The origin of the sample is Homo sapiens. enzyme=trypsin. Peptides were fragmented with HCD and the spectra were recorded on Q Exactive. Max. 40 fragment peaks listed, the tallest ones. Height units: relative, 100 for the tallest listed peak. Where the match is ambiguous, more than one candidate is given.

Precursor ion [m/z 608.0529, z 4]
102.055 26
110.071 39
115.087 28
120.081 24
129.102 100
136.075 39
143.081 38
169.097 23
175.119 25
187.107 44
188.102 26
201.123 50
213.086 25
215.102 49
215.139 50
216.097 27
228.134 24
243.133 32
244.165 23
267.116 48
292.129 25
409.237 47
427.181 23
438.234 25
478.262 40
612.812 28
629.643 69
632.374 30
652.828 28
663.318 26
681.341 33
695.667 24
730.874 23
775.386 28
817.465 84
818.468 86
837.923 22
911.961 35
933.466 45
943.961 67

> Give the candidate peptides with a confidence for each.
* VDINTPDVDVHGPDWHLKM[Oxidation]PK	99%

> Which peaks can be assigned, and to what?
y2 at 244.165 | y5 at 632.374 | y7^2+ at 478.262 | y10^2+ at 612.812 | y11^2+ at 681.341 | y12^2+ at 730.874 | y14^2+ at 837.923 | y16^2+ at 943.961 | y16^3+ at 629.643 | b2 at 215.102 | y1-H2O at 129.102 | y16-CH4SO^2+ at 911.961 | a2 at 187.107 | PDVD internal at 427.181 | immonium H at 110.071

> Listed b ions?
b2.

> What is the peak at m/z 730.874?
It is y12^2+ at m/z 730.874: the last 12 residues (VHGPDWHLKMPK), charge 2+.